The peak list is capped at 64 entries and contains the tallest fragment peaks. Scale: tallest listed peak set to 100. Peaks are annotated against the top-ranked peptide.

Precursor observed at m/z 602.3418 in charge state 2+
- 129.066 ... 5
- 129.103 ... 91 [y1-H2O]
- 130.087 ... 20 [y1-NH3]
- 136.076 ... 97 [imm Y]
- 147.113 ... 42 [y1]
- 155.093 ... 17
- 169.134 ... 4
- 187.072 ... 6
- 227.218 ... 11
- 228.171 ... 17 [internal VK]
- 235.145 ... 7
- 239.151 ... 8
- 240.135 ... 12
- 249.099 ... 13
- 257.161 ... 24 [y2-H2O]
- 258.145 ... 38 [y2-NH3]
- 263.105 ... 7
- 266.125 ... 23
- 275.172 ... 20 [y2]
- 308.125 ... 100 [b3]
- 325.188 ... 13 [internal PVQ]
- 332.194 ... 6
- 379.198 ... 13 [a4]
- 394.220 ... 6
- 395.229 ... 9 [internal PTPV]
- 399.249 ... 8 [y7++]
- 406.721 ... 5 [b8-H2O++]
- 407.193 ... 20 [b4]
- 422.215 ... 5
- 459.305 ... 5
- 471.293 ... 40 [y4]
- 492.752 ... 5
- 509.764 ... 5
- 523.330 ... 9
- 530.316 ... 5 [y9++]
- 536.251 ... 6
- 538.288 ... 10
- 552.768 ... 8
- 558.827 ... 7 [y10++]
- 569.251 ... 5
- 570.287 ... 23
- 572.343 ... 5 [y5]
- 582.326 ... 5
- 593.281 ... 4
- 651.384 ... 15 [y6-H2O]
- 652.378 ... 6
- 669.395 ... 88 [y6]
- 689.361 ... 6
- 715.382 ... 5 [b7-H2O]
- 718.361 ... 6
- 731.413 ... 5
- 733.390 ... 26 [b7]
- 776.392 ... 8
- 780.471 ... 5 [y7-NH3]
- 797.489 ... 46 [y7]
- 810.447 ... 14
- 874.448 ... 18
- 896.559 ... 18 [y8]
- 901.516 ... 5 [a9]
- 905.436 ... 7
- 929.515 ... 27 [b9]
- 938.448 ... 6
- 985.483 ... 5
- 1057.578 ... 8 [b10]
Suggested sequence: SGYVKPTPVQK, probability 99%
Modifications: none
Backbone bonds with an ion: 9 of 10
From protein: Probable ATP-dependent RNA helicase DDX4 isoform X1 (ddx4, A0AC58GIH0)
Position in protein: 375-385
Observed mass: 1202.669 Da
Order not fixed by the main ion series: P8-V9

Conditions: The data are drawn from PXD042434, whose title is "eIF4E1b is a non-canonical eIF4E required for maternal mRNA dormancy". Sampled organism(s): Danio rerio. Protease: trypsin. The technique used to fragment the peptides was HCD.